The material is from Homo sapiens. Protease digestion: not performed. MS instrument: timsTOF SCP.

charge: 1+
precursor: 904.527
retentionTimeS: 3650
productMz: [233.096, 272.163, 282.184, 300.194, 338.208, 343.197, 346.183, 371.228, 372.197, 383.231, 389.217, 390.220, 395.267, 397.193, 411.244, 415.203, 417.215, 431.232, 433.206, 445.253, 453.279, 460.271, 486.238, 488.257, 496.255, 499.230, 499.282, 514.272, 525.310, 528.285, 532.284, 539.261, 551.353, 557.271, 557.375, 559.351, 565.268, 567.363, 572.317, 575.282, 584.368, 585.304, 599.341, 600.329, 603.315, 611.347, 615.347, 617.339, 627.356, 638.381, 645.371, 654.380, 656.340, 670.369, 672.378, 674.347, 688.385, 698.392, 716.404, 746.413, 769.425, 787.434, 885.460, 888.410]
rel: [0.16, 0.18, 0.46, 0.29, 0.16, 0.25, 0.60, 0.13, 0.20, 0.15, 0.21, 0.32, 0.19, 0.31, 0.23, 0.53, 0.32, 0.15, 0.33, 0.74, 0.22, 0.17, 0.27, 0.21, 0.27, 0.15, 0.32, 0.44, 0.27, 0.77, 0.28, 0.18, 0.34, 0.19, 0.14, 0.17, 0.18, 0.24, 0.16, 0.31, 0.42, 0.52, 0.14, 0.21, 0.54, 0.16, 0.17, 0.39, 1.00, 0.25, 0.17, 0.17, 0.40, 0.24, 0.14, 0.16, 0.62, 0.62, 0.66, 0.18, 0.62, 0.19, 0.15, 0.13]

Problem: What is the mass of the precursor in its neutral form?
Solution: Evaluating 1 × (m/z − 1.00728) gives 903.520 Da.

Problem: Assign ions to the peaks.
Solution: 460.271 y5; 559.351 y6; 233.096 b2; 346.183 b3; 445.253 b4; 532.284 b5; 645.371 b6; 716.404 b7; 787.434 b8; 514.272 b5-H2O; 627.356 b6-H2O; 698.392 b7-H2O; 769.425 b8-H2O; 272.163 int(SLA); 282.184 int(IVS-H2O); 300.194 int(IVS); 343.197 int(SLAA); 371.228 int(VSLA); 431.232 int(MIVS)

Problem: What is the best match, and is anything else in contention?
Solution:
1. TMIVSLAAV (99%)

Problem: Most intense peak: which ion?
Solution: Peak at m/z 627.356, assigned b6-H2O: the first 6 residues (TMIVSL), charge 1+ after loss of water.